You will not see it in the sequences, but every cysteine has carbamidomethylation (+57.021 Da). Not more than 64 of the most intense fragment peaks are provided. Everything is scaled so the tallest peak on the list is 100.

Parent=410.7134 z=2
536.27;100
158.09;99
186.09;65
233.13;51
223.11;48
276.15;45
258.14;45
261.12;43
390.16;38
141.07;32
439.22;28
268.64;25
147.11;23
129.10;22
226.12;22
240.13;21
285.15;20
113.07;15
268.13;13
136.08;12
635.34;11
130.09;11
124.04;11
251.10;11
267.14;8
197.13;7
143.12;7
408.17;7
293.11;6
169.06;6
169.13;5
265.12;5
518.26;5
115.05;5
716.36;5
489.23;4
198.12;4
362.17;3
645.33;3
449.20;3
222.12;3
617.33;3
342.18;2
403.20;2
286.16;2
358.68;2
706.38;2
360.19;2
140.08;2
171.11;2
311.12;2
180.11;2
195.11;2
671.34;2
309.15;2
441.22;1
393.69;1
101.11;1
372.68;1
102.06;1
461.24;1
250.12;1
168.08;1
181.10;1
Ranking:
1) NAVPYEK [0.99]
Precursor mass error: -0.5 ppm
Explained intensity: 77%
Cleavages seen: 6 of 6
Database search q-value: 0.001
Ions assigned: 101.11 is imm. K, 102.06 is imm. E, 129.10 is y1-H2O, 130.09 is y1-NH3, 136.08 is imm. Y, 143.12 is internal AV-CO, 147.11 is y1, 158.09 is a2, 168.08 is b2-H2O, 169.06 is b2-NH3, 169.13 is internal VP-CO, 171.11 is internal AV, 186.09 is b2, 197.13 is internal VP, 233.13 is internal PY-CO, 258.14 is y2-H2O, 261.12 is internal PY, 265.12 is internal YE-CO, 267.14 is b3-H2O, 268.13 is b3-NH3, 268.64 is y4²⁺, 276.15 is y2, 285.15 is b3, 293.11 is internal YE, 360.19 is internal VPY, 390.16 is internal PYE, 439.22 is y3, 489.23 is internal VPYE, 518.26 is y4-H2O, 536.27 is y4, 617.33 is y5-H2O, 635.34 is y5, 706.38 is y6

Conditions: For digestion, trypsin was used. Instrument | Q Exactive.